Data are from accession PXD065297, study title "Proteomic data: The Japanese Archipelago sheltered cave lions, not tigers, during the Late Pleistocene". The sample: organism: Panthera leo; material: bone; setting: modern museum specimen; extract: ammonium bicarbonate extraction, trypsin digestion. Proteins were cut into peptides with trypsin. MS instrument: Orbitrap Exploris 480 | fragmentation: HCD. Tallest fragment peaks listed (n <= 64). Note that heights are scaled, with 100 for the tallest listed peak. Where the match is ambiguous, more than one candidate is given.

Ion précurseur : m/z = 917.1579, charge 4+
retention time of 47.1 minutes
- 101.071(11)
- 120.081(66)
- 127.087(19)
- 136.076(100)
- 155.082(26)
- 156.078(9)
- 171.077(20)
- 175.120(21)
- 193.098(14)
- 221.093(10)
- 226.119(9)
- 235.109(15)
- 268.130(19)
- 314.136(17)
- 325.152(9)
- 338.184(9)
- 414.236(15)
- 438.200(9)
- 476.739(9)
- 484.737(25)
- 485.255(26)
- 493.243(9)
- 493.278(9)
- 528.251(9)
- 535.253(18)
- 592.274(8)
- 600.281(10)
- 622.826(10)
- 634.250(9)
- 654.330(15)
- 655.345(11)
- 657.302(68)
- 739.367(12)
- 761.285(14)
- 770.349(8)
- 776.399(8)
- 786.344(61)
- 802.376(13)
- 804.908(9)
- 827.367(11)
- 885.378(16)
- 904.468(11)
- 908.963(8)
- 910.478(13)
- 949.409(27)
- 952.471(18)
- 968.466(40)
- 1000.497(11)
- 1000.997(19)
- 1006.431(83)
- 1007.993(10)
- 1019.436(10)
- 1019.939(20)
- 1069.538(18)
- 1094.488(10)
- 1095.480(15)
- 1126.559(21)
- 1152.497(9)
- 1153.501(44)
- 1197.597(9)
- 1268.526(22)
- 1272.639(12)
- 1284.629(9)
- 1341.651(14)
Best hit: no peptide assigned